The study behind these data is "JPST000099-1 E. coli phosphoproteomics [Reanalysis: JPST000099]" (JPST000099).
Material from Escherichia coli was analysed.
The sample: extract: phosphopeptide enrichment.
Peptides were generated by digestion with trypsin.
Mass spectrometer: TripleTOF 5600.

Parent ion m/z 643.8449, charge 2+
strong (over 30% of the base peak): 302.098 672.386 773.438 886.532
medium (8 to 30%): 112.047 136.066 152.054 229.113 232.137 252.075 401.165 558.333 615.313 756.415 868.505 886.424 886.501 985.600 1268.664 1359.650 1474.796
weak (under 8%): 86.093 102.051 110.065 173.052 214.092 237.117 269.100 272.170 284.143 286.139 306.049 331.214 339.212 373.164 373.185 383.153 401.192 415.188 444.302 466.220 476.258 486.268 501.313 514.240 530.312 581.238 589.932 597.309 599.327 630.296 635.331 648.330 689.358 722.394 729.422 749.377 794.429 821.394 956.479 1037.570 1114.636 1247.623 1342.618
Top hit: GDEVLTNGGLVGR, probability 0.99
Modified residues: none | Theoretical neutral mass: 1285.6626 Da | Cleavages seen: 9 of 12 | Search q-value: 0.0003 | From protein: Sec translocon accessory complex subunit YajC (yajC, P0ADZ9) | Position in protein: 59-71 | Species: Escherichia coli | Measured neutral mass: 1285.675 Da | Residues whose order the peaks leave open: G1-D2, G9-L10, G12-R13
Assignments:
y2 232.14
b3 302.10
y3 331.21
b4-H2O 383.15
b4 401.17
y5 501.31
y6 558.33
precursor-NH3++ 635.33
y7 672.39
y8 773.44
y9-H2O 868.51
y9 886.50
b10 956.48
y11 1114.64